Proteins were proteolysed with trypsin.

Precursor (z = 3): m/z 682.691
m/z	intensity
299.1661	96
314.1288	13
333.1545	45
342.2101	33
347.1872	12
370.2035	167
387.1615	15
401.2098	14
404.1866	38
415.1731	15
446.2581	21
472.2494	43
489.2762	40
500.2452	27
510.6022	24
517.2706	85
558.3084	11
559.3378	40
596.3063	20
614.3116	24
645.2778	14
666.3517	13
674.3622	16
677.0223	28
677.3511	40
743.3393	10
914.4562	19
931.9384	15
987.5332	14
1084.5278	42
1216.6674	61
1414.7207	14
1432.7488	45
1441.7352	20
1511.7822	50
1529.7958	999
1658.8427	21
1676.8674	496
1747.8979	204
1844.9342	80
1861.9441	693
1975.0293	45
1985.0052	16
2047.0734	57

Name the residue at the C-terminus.
K (lysine).

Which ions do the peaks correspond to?
y3 = 347.1872, y4 = 446.2581, y5 = 559.3378, y6 = 674.3622, y9 = 987.5332, y10^2+ = 558.3084, y11 = 1216.6674, y12^2+ = 666.3517, y13 = 1432.7488, y14 = 1529.7958, y15 = 1676.8674, y16 = 1747.8979, y17 = 1861.9441, y18 = 1975.0293, b3 = 299.1661, b4 = 370.2035, b5 = 517.2706, y13-H2O = 1414.7207, y14-H2O = 1511.7822, y15-H2O = 1658.8427, y17-NH3 = 1844.9342, b5-NH3 = 500.2452, b6-H2O = 596.3063, a4 = 342.2101, a5 = 489.2762, parent-NH3^3+ = 677.0223, NAF internal = 333.1545, PTDTKA internal = 614.3116, parent-NH3^3+ isotope = 677.3511

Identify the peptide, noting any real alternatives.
{"AINAFPTDTKAELDLVEAK": "99%"}